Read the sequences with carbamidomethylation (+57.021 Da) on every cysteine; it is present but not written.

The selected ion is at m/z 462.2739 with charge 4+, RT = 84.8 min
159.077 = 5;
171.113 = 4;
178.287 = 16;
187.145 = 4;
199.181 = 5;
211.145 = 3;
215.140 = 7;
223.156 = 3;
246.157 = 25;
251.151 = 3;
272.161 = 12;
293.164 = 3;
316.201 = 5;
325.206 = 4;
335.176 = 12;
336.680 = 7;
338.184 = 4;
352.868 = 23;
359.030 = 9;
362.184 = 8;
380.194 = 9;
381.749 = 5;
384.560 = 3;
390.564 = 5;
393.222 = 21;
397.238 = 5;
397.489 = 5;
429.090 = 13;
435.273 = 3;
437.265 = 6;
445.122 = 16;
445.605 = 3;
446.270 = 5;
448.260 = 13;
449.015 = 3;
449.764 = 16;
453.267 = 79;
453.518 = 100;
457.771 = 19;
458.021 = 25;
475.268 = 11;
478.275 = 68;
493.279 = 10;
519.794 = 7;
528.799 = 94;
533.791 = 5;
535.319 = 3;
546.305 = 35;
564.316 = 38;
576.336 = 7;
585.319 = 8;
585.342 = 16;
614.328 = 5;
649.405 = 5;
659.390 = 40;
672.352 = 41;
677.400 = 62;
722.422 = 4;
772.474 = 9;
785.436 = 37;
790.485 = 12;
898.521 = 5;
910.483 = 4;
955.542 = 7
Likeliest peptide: EIHIALLTGLLSHIGMK, probability 0.99
PTMs: none
Calculated monoisotopic mass: 1845.0546 Da
Error: +6.4 ppm
Intensity explained: 70%
Backbone bonds with an ion: 13 of 16
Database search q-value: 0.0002
Marked peaks:
ion	m/z
internal-TG	159.077
internal-GL	171.113
a2	215.140
internal-IH-CO	223.156
internal-IH	251.151
internal-LTG	272.161
y5++	293.164
y3	335.176
y6++	336.680
internal-LSH	338.184
y10+++	352.868
b3-H2O	362.184
b3	380.194
y11+++	390.564
y7++	393.222
internal-IHIA	435.273
b8-H2O++	437.265
b8++	446.270
y4	448.260
y8++	449.764
prec-H2O++++	457.771
prec-NH3++++	458.021
b4-H2O	475.268
y9++	478.275
b4	493.279
y10-H2O++	519.794
y10++	528.799
y15+++	535.319
b5-H2O	546.305
b5	564.316
y11-H2O++	576.336
y5	585.319
y11++	585.342
a6	649.405
b6-H2O	659.390
y6	672.352
b6	677.400
b7-H2O	772.474
y7	785.436
b7	790.485
y8	898.521
y9	955.542

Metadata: The sample was taken from Escherichia coli. The sample: fraction: peptide SEC fraction 8. The sample was digested using trypsin. The mass spectrometer used was Orbitrap Fusion Lumos, with HCD as the fragmentation method.